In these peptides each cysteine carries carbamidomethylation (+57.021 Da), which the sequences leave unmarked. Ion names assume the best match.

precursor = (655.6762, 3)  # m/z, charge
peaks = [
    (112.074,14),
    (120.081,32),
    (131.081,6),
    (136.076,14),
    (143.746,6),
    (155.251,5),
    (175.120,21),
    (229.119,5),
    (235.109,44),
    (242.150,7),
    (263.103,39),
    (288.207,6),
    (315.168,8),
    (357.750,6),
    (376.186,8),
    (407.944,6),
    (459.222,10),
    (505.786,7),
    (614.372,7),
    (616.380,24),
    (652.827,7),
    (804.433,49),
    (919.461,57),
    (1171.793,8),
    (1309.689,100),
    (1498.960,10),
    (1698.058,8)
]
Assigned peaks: {"120.081": "immonium F", "175.120": "y1", "229.119": "internal ID", "235.109": "a2", "242.150": "internal IQ", "263.103": "b2", "288.207": "y2", "376.186": "b3", "616.380": "y5", "804.433": "y7", "919.461": "y8"}
Best match: DFIQTGISAIDGMNTLIR (strong, 90%)
PTMs: none | Elemental formula: C85H141N23O28S | Explained intensity: 57% | Cleavages seen: 7 of 17 | Observed mass: 1964.007 Da | Order taken from the database: D1-F2, Q4-I10, G12-M13, N14-L16

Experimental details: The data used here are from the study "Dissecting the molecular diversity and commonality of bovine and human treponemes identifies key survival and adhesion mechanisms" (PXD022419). Sample details: organism: Treponema pedis; material: cell pellet. Proteolytic enzyme: trypsin. Source instrument: Q Exactive.